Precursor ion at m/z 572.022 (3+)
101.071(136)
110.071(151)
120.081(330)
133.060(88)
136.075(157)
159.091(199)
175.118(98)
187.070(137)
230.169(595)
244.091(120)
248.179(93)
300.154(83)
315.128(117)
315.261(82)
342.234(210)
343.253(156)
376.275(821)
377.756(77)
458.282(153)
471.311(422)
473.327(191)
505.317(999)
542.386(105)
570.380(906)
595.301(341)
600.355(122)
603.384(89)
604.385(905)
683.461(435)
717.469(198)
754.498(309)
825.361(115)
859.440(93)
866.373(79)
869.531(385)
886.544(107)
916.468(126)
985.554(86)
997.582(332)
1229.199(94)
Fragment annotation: imm Q at 101.071, int AD at 187.070, cleaved tag at 230.169, int DQ at 244.091, int IAD at 300.154, int ADQ at 315.128, a1+ at 315.261, b1+ at 343.253, y1+ at 376.275, b2+ at 471.311, y2+ at 505.317, a3+ at 542.386, b3+ at 570.380, y3+ at 604.385, b4+ at 683.461, y4+ at 717.469, b5+ at 754.498, b6+ at 869.531, b7+ at 997.582
ID: [TMT6plex]-LQVIADQLVEK[TMT6plex] (very high)
PTMs: a TMT 6/10/11-plex tag on the N-terminus and a TMT 6/10/11-plex tag on K11; Chemical formula: C72[13C]8H138N16[15N]2O22; Share of listed intensity explained: 71%; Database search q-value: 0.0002; Protein match: Activating signal cointegrator 1 complex subunit 1 (ASCC1, A0A8V0ZL86); Residues: 360-370; Observed mass: 1713.044 Da; Residues the ladder does not order: none

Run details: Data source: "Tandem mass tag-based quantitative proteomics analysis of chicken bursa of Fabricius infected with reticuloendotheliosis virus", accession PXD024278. The origin of the sample is Gallus gallus. Sample conditions: strain: specific-pathogen-free chicken; material: bursa of Fabricius; fraction: 5. Cleavage enzyme: trypsin. Fragmentation: HCD; instrument: Q Exactive Plus.